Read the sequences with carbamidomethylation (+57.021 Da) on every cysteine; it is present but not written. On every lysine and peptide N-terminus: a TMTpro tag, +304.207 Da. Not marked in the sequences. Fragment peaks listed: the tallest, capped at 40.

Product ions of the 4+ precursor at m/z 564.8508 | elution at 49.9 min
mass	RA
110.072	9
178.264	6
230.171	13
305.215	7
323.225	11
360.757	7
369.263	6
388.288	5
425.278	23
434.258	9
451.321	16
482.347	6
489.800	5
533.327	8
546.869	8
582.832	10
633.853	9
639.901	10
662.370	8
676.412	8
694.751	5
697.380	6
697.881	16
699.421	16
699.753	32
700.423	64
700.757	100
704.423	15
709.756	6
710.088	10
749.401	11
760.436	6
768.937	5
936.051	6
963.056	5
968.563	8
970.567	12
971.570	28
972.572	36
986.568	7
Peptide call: KLLEGEEERLK
Posterior probability: 0.99
Modified residues: only the fixed ones
Calculated mass: 2255.3671 Da
Precursor error: +3.1 ppm
Matched intensity: 21%
Measured neutral mass: 2255.374 Da
Order not shown by the fragments: G5-E6, R9-L10
Fragment matches: intact tag (305.215); y3^2 (360.757); b1^2 (369.263); y4^2 (425.278); y1 (451.321); b3^2 (482.347); y5^2 (489.800); b4^2 (546.869); y7^2 (582.832); b6^2 (639.901); b7^2 (704.423); y10^2 (760.436); b8^2 (768.937)

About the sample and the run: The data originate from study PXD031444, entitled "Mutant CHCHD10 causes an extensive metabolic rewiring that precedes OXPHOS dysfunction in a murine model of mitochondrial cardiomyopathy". The sample comes from Mus musculus. Conditions of this sample: material: heart. Protein cleavage by trypsin. Measured on Orbitrap Fusion Lumos (HCD).